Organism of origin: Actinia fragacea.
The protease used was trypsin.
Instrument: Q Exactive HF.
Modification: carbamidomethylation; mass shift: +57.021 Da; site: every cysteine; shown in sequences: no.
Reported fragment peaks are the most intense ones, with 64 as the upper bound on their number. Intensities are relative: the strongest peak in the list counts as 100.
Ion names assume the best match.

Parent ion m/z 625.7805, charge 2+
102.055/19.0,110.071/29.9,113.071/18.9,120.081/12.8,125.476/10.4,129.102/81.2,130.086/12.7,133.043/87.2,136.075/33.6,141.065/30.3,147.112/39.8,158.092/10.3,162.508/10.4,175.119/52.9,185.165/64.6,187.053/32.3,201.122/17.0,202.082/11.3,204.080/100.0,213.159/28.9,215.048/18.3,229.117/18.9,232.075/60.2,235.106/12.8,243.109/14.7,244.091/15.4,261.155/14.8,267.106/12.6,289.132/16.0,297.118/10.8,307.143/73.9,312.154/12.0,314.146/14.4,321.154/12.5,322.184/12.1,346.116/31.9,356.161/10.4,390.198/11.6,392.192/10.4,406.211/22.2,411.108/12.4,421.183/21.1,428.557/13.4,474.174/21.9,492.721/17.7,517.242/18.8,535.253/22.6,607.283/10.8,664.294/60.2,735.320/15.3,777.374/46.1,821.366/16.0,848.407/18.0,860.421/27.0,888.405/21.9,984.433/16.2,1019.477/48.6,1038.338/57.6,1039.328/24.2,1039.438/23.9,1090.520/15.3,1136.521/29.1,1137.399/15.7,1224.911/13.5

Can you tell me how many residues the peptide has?
Number of residues: 10.

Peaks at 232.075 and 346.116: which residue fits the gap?
The residue matching the gap of 114.041 is asparagine (N), residue mass 114.043.

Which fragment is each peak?
y1 +K (147.112); y2 +C (307.143); y3 +V (406.211); y4 +E (535.253); y5 +E (664.294); y6 +I (777.374); y8 +NQ (1019.477); y9 +A (1090.520); b2 +CA (232.075); b3 +N (346.116); b4 +Q (474.174); y1-H2O (129.102); y1-NH3 (130.086); y2-H2O (289.132); y4-H2O (517.242); y7-NH3 (888.405); a1 (133.043); a2 (204.080); int EV-CO (201.122); int EV (229.117); int NQ (243.109); int ANQ (314.146); imm. E (102.055)

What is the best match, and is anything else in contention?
{"CANQIEEVCK": "high, 99%"}

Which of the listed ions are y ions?
y1, y2, y3, y4, y5, y6, y8 and y9.

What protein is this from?
Uncharacterized protein LOC116306015 (LOC116306015, A0A6P8J189, Actinia tenebrosa), residues 263 to 272.

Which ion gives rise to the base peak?
Ion: a2. m/z: 204.080. Corresponds to the first 2 residues (CA), charge 1+, minus CO.

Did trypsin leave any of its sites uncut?
No, none.